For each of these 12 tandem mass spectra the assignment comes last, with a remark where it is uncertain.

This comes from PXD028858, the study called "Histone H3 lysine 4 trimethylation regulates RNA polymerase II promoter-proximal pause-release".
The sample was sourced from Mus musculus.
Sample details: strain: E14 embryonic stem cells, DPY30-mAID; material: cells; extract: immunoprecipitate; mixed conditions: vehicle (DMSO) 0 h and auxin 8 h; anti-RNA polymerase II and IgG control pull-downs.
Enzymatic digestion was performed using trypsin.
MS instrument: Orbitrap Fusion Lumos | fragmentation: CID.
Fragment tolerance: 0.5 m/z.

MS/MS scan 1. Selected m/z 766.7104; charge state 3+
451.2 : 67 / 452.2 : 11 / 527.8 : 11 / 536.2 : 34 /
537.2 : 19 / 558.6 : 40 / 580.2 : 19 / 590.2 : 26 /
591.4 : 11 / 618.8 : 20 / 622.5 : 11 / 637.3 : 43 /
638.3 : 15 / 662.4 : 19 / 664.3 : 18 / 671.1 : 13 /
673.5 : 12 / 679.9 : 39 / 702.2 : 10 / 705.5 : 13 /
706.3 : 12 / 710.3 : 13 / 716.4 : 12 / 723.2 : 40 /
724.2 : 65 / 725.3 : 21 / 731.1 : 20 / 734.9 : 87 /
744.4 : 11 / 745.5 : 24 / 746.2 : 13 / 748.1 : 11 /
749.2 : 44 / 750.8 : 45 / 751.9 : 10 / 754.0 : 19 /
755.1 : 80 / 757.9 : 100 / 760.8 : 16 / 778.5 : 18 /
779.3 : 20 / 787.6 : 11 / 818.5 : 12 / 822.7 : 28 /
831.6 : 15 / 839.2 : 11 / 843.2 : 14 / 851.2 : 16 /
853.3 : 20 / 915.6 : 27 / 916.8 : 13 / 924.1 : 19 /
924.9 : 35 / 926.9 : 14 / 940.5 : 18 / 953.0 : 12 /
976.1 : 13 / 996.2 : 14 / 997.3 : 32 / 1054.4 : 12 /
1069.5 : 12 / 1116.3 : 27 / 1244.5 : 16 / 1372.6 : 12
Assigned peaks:
y1 451.2
y2 580.2
y3 637.3
y4 724.2
y5 853.3
y7 1054.4
y7^2 527.8
y9^2 673.5
b3 710.3
b6 1116.3
b6^2 558.6
b7 1244.5
b8^2 679.9
b9^2 723.2
y13^2 or y6 940.5
precursor-H2O^3 760.8
y1 iso1 452.2
y3 iso1 638.3
y4 iso1 725.3
Proposed peptides: {"(tmtpro)-NYQQ(deam)NYQNSESGEK(tmtpro)": "60%", "(tmtpro)-NYQQN(deam)YQNSESGEK(tmtpro)": "15%", "(tmtpro)-NYQ(deam)QNYQNSESGEK(tmtpro)": "10%", "(tmtpro)-N(deam)YQQNYQNSESGEK(tmtpro)": "10%"}
The peaks do not settle the modification site.

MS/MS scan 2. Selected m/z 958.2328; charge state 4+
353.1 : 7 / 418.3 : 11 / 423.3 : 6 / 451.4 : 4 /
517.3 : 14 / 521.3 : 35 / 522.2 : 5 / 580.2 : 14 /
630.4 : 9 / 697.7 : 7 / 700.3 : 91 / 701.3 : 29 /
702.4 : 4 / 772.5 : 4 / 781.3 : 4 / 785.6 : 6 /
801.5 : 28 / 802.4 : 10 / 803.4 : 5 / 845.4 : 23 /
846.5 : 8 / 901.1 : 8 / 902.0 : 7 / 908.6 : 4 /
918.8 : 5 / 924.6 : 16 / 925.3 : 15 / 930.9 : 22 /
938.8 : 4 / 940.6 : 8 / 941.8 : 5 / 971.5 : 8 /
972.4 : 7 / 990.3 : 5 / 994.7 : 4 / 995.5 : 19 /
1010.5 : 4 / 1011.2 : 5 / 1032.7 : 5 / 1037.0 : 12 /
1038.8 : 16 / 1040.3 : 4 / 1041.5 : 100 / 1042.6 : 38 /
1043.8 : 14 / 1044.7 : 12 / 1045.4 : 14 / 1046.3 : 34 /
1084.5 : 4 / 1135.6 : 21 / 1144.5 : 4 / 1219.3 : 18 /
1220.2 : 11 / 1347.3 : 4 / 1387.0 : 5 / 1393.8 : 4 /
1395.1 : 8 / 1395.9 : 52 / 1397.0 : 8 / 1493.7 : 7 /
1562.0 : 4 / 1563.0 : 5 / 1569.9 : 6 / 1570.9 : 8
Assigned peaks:
y6 700.3
y7 801.5
y9 971.5
y10 1084.5
y24^2 1219.3
y28^2 1395.1
y30^2 1493.7
b3 580.2
b6 845.4
b8^2 521.3
b12 1393.8
b20-H2O^2 1032.7
b8 or b20^2 1041.5
y6 iso1 701.3
y7 iso1 802.4
b6 iso1 846.5
Proposed peptides: {"(tmtpro)-GAM(ox)PPAPVPPGTPAPPGPATM(diox)MPDGTLGLTPPTTER": "20%", "(tmtpro)-GAM(ox)PPAPVPPGTPAPPGPATMM(diox)PDGTLGLTPPTTER": "20%", "something else": "60%"}
The peaks do not settle the modification site.

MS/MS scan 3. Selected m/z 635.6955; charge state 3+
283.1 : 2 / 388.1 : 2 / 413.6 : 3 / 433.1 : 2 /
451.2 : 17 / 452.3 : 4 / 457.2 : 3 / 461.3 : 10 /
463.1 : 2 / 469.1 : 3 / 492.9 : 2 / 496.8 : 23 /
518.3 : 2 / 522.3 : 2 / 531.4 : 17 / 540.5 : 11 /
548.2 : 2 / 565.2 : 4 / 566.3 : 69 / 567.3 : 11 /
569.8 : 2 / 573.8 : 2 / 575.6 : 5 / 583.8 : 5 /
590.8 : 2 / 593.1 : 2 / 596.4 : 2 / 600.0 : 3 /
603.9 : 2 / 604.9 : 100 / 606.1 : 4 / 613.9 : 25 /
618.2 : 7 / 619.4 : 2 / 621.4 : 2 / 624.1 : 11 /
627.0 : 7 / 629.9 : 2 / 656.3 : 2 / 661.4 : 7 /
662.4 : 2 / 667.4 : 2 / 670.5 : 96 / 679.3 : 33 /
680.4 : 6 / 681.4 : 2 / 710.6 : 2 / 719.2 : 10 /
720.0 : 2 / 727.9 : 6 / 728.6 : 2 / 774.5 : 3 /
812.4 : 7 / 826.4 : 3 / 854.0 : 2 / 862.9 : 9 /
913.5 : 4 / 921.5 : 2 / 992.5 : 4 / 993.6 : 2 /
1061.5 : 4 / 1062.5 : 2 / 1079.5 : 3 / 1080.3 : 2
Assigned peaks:
y1 451.2
y2 566.3
y3 679.3
y4 826.4
y5 913.5
y5^2 457.2
y6^2 492.9
b4 774.5
b5 921.5
b5^2 461.3
b6 992.5
b6^2 496.8
b7 1079.5
b7^2 540.5
b8^2 613.9
b9^2 670.5
b10^2 727.9
y2-H2O 548.2
b7-H2O 1061.5
b7-H2O^2 531.4
b8-H2O^2 604.9
b10-H2O^2 or b10-NH3^2 719.2
y2 iso1 567.3
y3 iso1 680.4
b6 iso1 993.6
b7 iso1 1080.3
Proposed peptides: {"(tmtpro)-LNNQFASFIDK(tmtpro)": "99%"}
Mods: a TMTpro tag on the N-terminus and a TMTpro tag on K11
Intensity explained: 79%
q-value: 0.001
Order taken from the database: L1-Q4

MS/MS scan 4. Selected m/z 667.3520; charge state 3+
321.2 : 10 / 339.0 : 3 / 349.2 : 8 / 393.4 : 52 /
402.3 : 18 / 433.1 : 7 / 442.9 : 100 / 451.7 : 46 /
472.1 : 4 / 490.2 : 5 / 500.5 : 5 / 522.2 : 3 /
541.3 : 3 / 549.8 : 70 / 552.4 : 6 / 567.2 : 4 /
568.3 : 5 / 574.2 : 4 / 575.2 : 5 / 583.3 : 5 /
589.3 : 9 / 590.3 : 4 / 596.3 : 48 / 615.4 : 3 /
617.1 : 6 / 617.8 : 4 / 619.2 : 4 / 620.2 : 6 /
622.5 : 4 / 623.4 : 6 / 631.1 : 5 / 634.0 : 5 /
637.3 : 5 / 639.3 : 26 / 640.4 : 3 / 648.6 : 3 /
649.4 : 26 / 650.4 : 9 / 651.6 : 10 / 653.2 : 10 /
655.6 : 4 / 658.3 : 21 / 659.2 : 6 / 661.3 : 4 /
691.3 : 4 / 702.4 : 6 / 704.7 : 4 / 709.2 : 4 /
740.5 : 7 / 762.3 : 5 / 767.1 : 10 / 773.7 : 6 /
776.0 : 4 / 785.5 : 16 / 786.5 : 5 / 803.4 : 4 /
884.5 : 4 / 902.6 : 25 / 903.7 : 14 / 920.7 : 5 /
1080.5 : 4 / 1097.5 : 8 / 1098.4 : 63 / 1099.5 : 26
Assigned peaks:
y5 620.2
y6 767.1
y9 1098.4
y9^2 549.8
b2 490.2
b3 589.3
b4 702.4
b5 803.4
b5^2 402.3
b6 902.6
b6^2 451.7
b5-H2O 785.5
b6-H2O 884.5
b3 iso1 590.3
b6 iso1 903.7
y9 iso1 1099.5
Proposed peptides: {"(tmtpro)-NAVITVPAYFNDSQ(deam)R": "60%", "(tmtpro)-NAVITVPAYFN(deam)DSQR": "35%"}
The peaks do not settle the modification site.

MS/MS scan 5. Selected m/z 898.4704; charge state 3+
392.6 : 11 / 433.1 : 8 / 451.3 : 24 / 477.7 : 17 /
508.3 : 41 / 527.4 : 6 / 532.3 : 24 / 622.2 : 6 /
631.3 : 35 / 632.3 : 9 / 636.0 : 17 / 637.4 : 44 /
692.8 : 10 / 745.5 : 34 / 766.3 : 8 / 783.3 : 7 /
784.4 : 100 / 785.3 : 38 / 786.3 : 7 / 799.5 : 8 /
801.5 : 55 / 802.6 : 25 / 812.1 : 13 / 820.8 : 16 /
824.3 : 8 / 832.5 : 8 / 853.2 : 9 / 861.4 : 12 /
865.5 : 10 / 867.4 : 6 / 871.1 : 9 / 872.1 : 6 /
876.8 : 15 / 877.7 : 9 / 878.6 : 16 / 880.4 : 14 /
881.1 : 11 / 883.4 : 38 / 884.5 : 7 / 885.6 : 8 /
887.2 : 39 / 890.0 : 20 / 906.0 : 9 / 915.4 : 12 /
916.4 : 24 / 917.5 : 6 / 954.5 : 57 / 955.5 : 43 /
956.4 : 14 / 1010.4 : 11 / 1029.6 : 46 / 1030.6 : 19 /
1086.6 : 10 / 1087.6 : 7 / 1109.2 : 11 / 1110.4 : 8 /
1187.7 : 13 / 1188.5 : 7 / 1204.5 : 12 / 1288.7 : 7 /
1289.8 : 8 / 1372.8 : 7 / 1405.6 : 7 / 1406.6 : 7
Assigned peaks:
y1 451.3
y2 508.3
y3 637.4
y4 784.4
y4^2 392.6
y5 883.4
y6 954.5
y6^2 477.7
y7^2 527.4
y8 1204.5
y10 1405.6
b2 433.1
b3 532.3
b4 631.3
b6 801.5
b7 916.4
b8 1029.6
b9 1086.6
b10 1187.7
b11 1288.7
b13^2 745.5
b14^2 820.8
b16^2 906.0
y4-H2O 766.3
y5-H2O 865.5
y14-H2O^2 880.4
b11-H2O^2 636.0
b12-H2O^2 692.8
b14-H2O^2 812.1
b15-H2O^2 861.4
b4 iso1 632.3
y4 iso1 785.3
b6 iso1 802.6
y5 iso1 884.5
b7 iso1 917.5
b8 iso1 1030.6
b9 iso1 1087.6
b10 iso1 1188.5
y10 iso1 1406.6
Proposed peptides: {"[+304.2071]-GAVVGIDLGTTNSC[+47.9847]VAVM[+15.9949]EGK[+304.2071]": "40%", "something else": "60%"}

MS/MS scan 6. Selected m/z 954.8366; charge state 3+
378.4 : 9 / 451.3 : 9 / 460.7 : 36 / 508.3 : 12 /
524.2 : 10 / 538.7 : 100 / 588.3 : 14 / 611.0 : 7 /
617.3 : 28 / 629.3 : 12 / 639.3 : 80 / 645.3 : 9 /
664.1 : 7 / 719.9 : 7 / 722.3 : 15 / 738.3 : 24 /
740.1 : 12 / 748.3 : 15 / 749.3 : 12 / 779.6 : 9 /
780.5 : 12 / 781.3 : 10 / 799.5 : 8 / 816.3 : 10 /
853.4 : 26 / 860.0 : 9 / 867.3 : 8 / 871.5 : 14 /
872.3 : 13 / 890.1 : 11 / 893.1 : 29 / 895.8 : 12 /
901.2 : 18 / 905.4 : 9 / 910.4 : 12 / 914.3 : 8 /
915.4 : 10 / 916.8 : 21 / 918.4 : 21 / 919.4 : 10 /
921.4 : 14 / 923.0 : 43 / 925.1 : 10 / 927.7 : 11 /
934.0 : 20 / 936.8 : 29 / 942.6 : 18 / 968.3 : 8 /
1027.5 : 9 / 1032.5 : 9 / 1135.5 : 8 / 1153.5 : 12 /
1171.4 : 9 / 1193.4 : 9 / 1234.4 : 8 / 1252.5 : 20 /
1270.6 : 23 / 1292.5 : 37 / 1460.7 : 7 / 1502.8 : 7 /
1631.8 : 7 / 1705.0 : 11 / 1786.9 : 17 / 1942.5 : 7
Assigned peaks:
y1 451.3
y2 508.3
y3 645.3
y5^2 460.7
y7^2 538.7
y9^2 664.1
y13^2 890.1
y14^2 918.4
y16^2 1032.5
b4 629.3
b6 799.5
b8 1027.5
b15 1786.9
Proposed peptides: {"[+304.2071]-GPAVGIDLGTTYSC[+47.9847]VGVFQHGK[+304.2071]": "35%", "something else": "65%"}

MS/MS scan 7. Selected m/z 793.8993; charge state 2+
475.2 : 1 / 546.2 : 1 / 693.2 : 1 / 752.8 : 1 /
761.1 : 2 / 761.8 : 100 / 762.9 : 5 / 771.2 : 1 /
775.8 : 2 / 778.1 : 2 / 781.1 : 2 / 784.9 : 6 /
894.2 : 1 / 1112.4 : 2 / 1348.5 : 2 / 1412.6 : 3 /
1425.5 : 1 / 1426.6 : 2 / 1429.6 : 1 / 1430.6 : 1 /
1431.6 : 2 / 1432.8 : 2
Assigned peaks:
b2 475.2
b4 693.2
b13 1412.6
precursor-H2O^2 784.9
Proposed peptides: {"(tmtpro)-GLAM(ox)GGAGGASFDR": "75%", "something else": "25%"}

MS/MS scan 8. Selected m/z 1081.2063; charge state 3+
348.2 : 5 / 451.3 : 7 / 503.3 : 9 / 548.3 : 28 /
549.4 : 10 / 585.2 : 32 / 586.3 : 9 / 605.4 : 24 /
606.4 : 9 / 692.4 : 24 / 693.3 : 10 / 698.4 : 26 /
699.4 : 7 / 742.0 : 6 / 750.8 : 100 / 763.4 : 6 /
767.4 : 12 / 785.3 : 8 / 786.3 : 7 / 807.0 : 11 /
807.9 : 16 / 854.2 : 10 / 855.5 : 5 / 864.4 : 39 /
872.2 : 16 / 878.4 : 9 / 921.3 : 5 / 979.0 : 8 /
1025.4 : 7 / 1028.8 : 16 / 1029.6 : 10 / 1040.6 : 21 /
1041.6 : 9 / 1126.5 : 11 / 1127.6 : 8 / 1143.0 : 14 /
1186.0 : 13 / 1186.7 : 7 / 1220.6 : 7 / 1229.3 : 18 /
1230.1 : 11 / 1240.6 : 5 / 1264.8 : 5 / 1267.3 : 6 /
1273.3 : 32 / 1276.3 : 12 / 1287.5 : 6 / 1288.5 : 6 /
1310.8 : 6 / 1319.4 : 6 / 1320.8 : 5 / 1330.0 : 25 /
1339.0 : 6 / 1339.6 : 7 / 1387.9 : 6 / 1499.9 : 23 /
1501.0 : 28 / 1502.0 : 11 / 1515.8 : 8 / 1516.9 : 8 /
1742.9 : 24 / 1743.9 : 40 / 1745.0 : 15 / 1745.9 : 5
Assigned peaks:
y1 451.3
y2 548.3
y3 605.4
y4 692.4
y5 763.4
y6 878.4
y7 1025.4
y8 1126.5
y11 1499.9
y11^2 750.8
y12^2 807.0
y13^2 864.4
y16^2 1028.8
y19^2 1186.0
y20^2 1229.3
b2 585.2
b3 698.4
b4 785.3
b8 1186.7
b9 1287.5
b11 1515.8
b13 1742.9
b13^2 872.2
b4-H2O 767.4
y2 iso1 549.4
b2 iso1 586.3
y3 iso1 606.4
y4 iso1 693.3
b3 iso1 699.4
y8 iso1 1127.6
b9 iso1 1288.5
b11 iso1 1516.9
Proposed peptides: {"[+304.2071]-C[+47.9847]ELSSSVQTDINLPYLTM[+15.9949]DASGPK[+304.2071]": "40%", "something else": "60%"}

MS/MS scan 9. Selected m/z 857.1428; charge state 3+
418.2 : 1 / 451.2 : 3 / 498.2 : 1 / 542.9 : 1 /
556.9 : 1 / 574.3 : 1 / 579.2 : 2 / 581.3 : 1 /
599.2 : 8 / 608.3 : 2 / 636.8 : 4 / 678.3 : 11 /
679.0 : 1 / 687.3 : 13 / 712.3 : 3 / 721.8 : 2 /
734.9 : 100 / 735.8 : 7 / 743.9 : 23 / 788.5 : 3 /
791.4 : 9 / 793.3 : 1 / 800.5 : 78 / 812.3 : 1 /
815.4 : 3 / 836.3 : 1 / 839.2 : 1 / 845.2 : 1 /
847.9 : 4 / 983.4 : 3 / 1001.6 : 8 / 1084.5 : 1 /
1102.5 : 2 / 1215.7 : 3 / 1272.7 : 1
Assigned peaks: nothing assigned
Proposed peptides: no peptide assigned

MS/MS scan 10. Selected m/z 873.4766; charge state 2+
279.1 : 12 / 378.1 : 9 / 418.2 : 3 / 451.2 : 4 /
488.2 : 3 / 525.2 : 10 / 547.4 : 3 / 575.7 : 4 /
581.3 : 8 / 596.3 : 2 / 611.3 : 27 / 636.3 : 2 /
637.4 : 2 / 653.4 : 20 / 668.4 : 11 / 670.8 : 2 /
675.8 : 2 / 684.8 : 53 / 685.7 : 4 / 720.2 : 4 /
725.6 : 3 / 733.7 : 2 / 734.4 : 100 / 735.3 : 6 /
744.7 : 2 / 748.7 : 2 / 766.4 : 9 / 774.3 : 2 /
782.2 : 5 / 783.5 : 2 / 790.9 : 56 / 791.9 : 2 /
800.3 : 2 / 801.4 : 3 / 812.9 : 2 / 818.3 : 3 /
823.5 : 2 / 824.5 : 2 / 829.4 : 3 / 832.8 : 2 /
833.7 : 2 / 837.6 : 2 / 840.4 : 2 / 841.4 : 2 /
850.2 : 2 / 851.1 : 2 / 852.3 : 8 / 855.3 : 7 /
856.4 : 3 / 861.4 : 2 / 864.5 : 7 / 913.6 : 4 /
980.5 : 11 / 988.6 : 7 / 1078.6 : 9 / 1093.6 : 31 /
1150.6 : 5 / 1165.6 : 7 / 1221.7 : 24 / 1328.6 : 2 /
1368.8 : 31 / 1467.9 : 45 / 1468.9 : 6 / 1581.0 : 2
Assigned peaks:
y2 279.1
y3 378.1
y4 525.2
y5 596.3
y6 653.4
y7 766.4
y10 1078.6
y11 1165.6
y12 1328.6
b1 418.2
b2 581.3
b3 668.4
b5 852.3
b6 980.5
b7 1093.6
b8 1150.6
b9 1221.7
b10 1368.8
b11 1467.9
b12 1581.0
precursor-H2O^2 864.5
b11 iso1 1468.9
Proposed peptides: {"(tmtpro)-LYSPSQIGAFVLM(ox)": "99%"}
Mods: a TMTpro tag on the N-terminus and oxidation on M13
Intensity explained: 44%
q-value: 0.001
Order taken from the database: P4-S5

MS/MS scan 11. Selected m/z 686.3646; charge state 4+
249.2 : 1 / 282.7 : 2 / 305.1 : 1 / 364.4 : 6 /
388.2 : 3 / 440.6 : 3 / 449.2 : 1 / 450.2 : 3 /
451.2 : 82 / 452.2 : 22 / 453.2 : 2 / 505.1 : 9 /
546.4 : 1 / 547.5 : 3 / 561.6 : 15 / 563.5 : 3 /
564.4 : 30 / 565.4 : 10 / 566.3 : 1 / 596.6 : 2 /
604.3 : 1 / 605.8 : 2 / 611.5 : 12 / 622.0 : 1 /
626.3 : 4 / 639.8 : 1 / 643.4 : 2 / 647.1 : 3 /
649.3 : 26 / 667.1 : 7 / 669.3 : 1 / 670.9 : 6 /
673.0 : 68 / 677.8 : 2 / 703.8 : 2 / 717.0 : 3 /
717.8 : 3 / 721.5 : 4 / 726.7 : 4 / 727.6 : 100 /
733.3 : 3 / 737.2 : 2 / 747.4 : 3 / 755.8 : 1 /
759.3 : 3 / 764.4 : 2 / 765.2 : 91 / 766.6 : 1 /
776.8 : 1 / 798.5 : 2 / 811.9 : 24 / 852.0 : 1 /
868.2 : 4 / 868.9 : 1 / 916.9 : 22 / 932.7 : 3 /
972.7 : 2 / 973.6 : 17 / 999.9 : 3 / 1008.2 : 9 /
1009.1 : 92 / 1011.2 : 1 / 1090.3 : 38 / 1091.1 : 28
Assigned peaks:
y1 451.2
y2 564.4
y3 727.6
y3^2 364.4
y4 798.5
y11^2 811.9
y12^2 868.2
b4 733.3
b6^2 505.1
b7^2 561.6
b13^2 916.9
b16^2 1090.3
b10-H2O^2 717.0
b6 or b15^2 1008.2
y1 iso1 452.2
y2 iso1 565.4
Proposed peptides: {"(tmtpro)-ADLEM(ox)QIESLTEELAYLK(tmtpro) plus a sodium ion in place of a proton (+21.982 Da), site not determined": "90%"}

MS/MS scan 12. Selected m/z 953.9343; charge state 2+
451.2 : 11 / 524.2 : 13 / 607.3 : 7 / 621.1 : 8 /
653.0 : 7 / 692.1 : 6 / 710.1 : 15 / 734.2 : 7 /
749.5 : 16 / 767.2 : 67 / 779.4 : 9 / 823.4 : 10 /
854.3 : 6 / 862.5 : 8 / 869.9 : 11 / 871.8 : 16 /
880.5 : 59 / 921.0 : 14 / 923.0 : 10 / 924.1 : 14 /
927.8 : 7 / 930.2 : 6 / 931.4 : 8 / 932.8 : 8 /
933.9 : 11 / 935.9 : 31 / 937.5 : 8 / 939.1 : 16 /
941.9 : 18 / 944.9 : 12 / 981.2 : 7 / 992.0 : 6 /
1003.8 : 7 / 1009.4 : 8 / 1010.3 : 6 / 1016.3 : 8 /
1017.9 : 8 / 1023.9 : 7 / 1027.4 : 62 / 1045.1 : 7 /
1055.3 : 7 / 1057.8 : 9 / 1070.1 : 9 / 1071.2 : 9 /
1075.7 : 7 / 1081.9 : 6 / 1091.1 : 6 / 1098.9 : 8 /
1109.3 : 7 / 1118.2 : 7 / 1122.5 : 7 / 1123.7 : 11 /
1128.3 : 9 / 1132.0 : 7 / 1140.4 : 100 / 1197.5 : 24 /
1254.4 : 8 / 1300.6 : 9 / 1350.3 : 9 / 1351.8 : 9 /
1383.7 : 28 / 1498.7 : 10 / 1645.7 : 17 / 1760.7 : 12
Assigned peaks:
y4 524.2
y5 653.0
y6 710.1
y7 767.2
y10 1128.3
y12 1300.6
b3 607.3
b5 779.4
b8 1140.4
b9 1197.5
b10 1254.4
b11 1383.7
b12 1498.7
b13 1645.7
b14 1760.7
y6-H2O 692.1
b6-H2O 862.5
b8-H2O 1122.5
y8 or b6 880.5
b7-H2O or y9-H2O 1009.4
y9 or b7 1027.4
precursor-H2O^2 944.9
Proposed peptides: {"(tmtpro)-STNGDTFLGGEDFDQ": "99%"}
Mods: a TMTpro tag on the N-terminus
Intensity explained: 55%
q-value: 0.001
Order taken from the database: S1-N3, G4-D5, T6-L8